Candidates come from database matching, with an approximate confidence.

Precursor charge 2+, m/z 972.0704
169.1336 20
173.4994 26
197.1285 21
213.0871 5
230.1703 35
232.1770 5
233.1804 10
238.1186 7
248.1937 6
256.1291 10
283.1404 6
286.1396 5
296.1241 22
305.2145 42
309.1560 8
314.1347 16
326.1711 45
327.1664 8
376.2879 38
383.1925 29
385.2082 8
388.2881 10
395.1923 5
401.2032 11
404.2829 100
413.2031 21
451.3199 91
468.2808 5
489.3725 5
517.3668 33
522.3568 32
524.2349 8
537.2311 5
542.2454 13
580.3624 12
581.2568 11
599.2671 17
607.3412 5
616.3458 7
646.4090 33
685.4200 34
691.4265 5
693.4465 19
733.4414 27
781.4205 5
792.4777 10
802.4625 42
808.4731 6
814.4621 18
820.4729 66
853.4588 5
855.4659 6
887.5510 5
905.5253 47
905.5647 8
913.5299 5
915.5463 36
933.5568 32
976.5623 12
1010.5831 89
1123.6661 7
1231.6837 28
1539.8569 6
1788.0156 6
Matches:
- [+304.2071]-VIESSIPVEYAK[+304.2071] 99%
Monoisotopic mass: 1942.1272 Da
Error: -0.5 ppm
Backbone bonds with an ion: 11 of 11
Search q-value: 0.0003
Stretches of unproven order: none
Fragment annotation: 169.13 [internal PV-CO] | 197.13 [internal PV] | 305.21 [whole tag] | 326.17 [internal PVE] | 376.29 [a1] | 385.21 [internal SSIP] | 404.28 [b1] | 451.32 [y1] | 489.37 [a2] | 517.37 [b2] | 522.36 [y2] | 646.41 [b3] | 685.42 [y3] | 733.44 [b4] | 792.48 [a5] | 802.46 [b5-H2O] | 814.46 [y4] | 820.47 [b5] | 905.56 [a6] | 913.53 [y5] | 915.55 [b6-H2O] | 933.56 [b6] | 1010.58 [y6] | 1123.67 [y7] | 1539.86 [y11]

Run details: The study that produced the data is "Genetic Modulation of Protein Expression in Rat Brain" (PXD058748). Species sampled: Rattus norvegicus. Proteins were proteolysed with trypsin. For these measurements the instrument was Orbitrap Fusion and fragmentation was done by HCD.